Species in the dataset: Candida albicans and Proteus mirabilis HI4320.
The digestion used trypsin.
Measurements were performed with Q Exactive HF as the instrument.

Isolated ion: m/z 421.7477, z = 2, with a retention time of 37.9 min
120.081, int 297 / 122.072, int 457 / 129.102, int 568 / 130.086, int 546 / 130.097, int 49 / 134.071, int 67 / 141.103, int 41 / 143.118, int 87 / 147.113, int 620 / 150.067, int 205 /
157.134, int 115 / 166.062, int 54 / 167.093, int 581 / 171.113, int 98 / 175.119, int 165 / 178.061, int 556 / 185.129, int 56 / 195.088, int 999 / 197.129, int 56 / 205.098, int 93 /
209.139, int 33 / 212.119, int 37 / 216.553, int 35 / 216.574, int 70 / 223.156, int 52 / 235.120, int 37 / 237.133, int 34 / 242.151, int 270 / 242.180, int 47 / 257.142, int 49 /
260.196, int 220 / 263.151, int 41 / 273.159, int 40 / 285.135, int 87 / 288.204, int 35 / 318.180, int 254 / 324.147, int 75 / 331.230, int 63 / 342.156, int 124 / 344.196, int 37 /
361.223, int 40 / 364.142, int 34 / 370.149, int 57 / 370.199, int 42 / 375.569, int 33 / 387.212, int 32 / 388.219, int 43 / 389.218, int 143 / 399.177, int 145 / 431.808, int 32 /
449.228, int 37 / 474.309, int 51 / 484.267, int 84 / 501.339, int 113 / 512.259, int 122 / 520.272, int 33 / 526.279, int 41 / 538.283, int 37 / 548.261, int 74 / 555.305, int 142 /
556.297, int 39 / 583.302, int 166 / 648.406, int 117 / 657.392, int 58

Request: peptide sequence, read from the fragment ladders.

Precursor at m/z 421.7477 and 2+, hence neutral mass 841.481 Da.

y series (read from the C-terminus; start 19.018, water plus a proton):
y1 147.113: +128.095 = K
y2 260.196: +113.083 = L/I
y3 331.230: +71.034 = A
y5 501.339: +170.109 = a gap consistent with A + V, or G + L/I
y6 648.406: +147.067 = F
The gap from the last y ion to the whole peptide (MH+) is 194.08, which corresponds to a gap consistent with G + H

b series, read from the N-terminus, beginning at a proton (1.007):
b2 195.088: +194.081 = a gap consistent with G + H
b3 342.156: +147.068 = F
b4 399.177: +57.021 = G
b5 512.259: +113.082 = L/I
b6 583.302: +71.043 = A
From the final b ion to the whole peptide (MH+ minus water): 241.18 = a gap consistent with K + L/I

Together the steps give <194.081>FGLALK, with each open stretch written as its mass. Read L as L or I.

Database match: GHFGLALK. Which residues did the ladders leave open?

- GH: calculated 194.080, observed 194.081
The whole peptide comes to 841.481 Da, against 841.481 measured.

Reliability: near certain
Explained peaks: 120.081 [immonium F]; 129.102 [y1-H2O]; 130.086 [y1-NH3]; 143.118 [internal GL-CO]; 147.113 [y1]; 157.134 [internal LA-CO]; 167.093 [a2]; 171.113 [internal GL]; 185.129 [internal LA]; 195.088 [b2]; 205.098 [internal FG]; 242.151 [internal GLA]; 257.142 [internal HF-CO]; 260.196 [y2]; 285.135 [internal HF]; 318.180 [internal FGL]; 324.147 [b3-H2O]; 331.230 [y3]; 342.156 [b3]; 389.218 [internal FGLA]; 399.177 [b4]; 484.267 [a5]; 501.339 [y5]; 512.259 [b5]; 555.305 [a6]; 583.302 [b6]; 648.406 [y6]